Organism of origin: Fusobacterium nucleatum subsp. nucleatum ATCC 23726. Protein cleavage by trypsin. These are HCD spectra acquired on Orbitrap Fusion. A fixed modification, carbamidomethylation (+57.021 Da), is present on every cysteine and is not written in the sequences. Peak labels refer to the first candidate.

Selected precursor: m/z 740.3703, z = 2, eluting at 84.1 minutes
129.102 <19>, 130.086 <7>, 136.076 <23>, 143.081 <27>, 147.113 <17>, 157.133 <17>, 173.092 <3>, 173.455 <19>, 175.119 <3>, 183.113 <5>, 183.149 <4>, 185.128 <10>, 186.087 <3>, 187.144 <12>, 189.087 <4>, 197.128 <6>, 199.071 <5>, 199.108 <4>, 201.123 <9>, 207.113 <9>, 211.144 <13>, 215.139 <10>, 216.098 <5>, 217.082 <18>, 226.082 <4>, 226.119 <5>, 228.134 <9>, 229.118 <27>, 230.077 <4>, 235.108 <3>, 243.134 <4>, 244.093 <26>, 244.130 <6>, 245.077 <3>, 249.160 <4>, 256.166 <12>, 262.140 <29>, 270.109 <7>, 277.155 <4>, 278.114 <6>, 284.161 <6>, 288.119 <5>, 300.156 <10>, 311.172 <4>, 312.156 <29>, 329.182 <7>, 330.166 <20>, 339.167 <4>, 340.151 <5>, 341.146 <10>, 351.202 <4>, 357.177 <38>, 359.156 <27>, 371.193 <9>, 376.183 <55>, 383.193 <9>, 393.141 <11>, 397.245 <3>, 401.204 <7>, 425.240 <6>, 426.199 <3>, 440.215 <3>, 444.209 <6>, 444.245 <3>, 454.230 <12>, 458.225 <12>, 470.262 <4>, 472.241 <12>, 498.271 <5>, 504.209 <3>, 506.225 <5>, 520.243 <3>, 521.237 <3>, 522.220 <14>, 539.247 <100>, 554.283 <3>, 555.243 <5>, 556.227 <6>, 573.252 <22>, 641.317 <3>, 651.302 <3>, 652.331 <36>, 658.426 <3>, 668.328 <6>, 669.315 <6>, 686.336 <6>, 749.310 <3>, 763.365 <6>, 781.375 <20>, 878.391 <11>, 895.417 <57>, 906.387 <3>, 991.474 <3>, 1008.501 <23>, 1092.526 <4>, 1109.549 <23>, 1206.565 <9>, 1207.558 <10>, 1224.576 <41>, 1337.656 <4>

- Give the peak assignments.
  147.113 = y1 +K, 262.140 = y2 +D, 376.183 = y3 +N, 539.247 = y4 +Y, 652.331 = y5 +I, 781.375 = y6 +E, 895.417 = y7 +N, 1008.501 = y8 +L, 1109.549 = y9 +T, 1224.576 = y10 +D, 1337.656 = y11 +I, 143.081 = b2 +AA, 256.166 = b3 +I, 371.193 = b4 +D, 472.241 = b5 +T, 129.102 = y1-H2O, 130.086 = y1-NH3, 244.130 = y2-H2O, 359.156 = y3-NH3, 521.237 = y4-H2O, 522.220 = y4-NH3, 763.365 = y6-H2O, 878.391 = y7-NH3, 991.474 = y8-NH3, 1092.526 = y9-NH3, 1206.565 = y10-H2O, 1207.558 = y10-NH3, 454.230 = b5-H2O, 444.245 = a5, 157.133 = internal AI-CO, 185.128 = internal AI, 187.144 = internal TL-CO, 189.087 = internal DT-CO, 197.128 = internal TL-H2O, 199.071 = internal DT-H2O, 201.123 = internal ID-CO, 215.139 = internal TL, 216.098 = internal NE-CO, 217.082 = internal DT, 226.082 = internal NE-H2O, 228.134 = internal LN, 229.118 = internal ID, 230.077 = internal ND, 243.134 = internal EI, 244.093 = internal NE, 249.160 = internal IY-CO, 277.155 = internal IY, 278.114 = internal YN, 300.156 = internal AID, 311.172 = internal TLN-H2O, 312.156 = internal IDT-H2O, 329.182 = internal TLN, 330.166 = internal IDT, 339.167 = internal LNE-H2O, 357.177 = internal LNE, 393.141 = internal YND, 401.204 = internal AIDT, 444.209 = internal DTLN, 458.225 = internal TLNE, 470.262 = internal LNEI, 506.225 = internal IYND, 520.243 = internal NEIY, 136.076 = Y immonium

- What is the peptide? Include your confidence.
  AAIDTLNEIYNDK, almost certain, 99%

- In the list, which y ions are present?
  y1, y2, y3, y4, y5, y6, y7, y8, y9, y10 and y11.

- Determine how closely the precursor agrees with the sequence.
  We calculate m/z 740.3699, so the error is +0.5 ppm.